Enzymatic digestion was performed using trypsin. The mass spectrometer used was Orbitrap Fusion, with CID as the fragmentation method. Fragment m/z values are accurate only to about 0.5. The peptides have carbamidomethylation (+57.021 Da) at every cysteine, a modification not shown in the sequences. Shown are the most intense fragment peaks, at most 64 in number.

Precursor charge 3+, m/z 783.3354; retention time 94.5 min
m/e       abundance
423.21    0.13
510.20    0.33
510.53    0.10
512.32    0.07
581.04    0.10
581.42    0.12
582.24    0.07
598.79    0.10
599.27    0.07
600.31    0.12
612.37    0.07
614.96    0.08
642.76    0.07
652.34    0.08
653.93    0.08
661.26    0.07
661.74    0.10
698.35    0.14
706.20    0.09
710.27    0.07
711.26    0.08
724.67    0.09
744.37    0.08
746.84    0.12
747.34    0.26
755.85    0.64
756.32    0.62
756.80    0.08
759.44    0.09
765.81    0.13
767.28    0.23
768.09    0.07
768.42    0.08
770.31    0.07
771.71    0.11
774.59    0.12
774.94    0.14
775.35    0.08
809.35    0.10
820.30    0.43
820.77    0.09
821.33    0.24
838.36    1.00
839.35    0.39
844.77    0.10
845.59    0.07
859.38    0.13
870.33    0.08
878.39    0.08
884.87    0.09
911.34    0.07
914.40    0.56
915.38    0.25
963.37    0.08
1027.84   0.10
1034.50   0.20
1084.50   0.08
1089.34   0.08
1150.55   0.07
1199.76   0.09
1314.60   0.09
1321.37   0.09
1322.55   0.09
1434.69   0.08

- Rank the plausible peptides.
  1) FTVDCSQPVDDGIM[+15.9949]DAASFEK (confidence 0.99)

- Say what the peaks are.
  b7: 838.36
y14(2+): 755.85
y8: 914.40
y15(2+) or b7-H2O: 820.30
b7 iso1: 839.35
y4: 510.20
y8 iso1: 915.38
y7: 767.28
b9: 1034.50
y13-H2O(2+): 698.35
y3: 423.21
y14-H2O(2+): 746.84
y5: 581.42
y11(2+): 600.31
b12(2+): 661.74
b12 iso1: 1322.55
b12: 1321.37
y12: 1314.60
b18(2+): 963.37
y6: 652.34
y10: 1084.50
b13: 1434.69
b6: 710.27
y7 iso1: 768.09

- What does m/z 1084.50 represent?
  That peak, m/z 1084.50, is y10: the last 10 residues (GIMDAASFEK), charge 1+.